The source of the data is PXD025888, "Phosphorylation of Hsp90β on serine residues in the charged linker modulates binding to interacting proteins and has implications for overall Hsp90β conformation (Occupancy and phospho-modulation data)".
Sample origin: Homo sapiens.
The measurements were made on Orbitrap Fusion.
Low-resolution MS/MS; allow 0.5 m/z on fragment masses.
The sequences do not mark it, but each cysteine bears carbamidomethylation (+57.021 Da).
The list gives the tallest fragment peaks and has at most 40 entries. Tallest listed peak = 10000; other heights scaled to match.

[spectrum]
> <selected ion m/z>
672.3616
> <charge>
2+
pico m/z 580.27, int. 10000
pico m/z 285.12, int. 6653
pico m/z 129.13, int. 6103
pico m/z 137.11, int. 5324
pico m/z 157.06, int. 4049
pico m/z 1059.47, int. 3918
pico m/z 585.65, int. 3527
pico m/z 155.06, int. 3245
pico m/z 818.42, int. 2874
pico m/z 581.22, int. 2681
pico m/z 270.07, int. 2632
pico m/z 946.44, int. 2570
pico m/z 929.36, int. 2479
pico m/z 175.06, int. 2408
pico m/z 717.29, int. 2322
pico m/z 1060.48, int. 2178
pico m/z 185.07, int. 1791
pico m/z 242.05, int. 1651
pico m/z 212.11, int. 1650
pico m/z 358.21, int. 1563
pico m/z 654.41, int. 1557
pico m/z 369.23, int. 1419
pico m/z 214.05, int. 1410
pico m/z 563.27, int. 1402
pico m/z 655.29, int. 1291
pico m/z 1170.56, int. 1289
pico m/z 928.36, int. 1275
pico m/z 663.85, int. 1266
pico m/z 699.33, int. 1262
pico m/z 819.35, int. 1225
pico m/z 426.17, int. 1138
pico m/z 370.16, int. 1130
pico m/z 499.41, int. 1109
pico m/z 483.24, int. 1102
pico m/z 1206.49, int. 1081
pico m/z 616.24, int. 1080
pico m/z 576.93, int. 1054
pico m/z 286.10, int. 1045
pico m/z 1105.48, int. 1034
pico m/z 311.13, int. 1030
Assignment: GVQLQTHPNVDK(+8.01)
Confidence in the match: confident
Formula: C51[13C]6H94N16[15N]2O19 | Calculated mass: 1342.7085 Da | Precursor mass error: +0.1 ppm | Explained intensity: 70% | Source protein: Coatomer subunit delta (ARCN1, P48444) | Species: Homo sapiens | Order taken from the database: G1-V2
Peak identities:
129.13	a2
137.11	y1-H2O
155.06	y1
157.06	b2
270.07	y2
285.12	b3
369.23	y3
483.24	y4
563.27	y5-NH3
580.27	y5
581.22	y5 isotope
699.33	y6-H2O
717.29	y6
818.42	y7
819.35	y7 isotope
928.36	y8-H2O
929.36	y8-NH3
946.44	y8
1059.47	y9
1060.48	y9 isotope
1170.56	y10-NH3